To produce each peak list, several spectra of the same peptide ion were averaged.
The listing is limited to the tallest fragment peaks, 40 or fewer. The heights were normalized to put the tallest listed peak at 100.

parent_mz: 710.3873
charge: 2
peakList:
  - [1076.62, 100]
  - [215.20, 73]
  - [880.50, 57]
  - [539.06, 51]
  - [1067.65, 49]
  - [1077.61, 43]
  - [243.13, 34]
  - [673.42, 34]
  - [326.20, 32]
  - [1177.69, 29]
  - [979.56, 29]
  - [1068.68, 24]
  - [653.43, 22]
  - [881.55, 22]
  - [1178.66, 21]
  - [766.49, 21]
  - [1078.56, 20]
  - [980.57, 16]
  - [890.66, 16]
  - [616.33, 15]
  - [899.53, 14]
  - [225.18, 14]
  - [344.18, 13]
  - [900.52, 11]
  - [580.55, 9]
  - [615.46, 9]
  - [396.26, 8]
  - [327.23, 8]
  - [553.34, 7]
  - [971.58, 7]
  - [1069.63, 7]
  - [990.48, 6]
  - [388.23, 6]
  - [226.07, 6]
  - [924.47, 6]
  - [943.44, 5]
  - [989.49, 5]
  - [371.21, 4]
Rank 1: EITPVNIEEEL(+6)K
Match confidence: 99%
Share of listed intensity explained: 69% | Protein: DNA gyrase subunit A (gyrA, P0AES4) | Residues: 7-18 | Order not fixed by the main ion series: E1-I2, E8-K12
Peak assignments: 653.43: y5 | 766.49: y6 +I | 880.50: y7 +N | 979.56: y8 +V | 1076.62: y9 +P | 539.06: y9^2 | 1177.69: y10 +T | 243.13: b2 +EI | 344.18: b3 +T | 580.55: y10-H2O^2 | 225.18: b2-H2O | 326.20: b3-H2O | 215.20: a2 | 881.55: y7+i | 980.57: y8+i | 1077.61: y9+i | 1178.66: y10+i

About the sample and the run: In terms of species, the sample is from Escherichia coli. The experiment used HCD for fragmentation. Expect fragment mass errors of up to 0.5 m/z.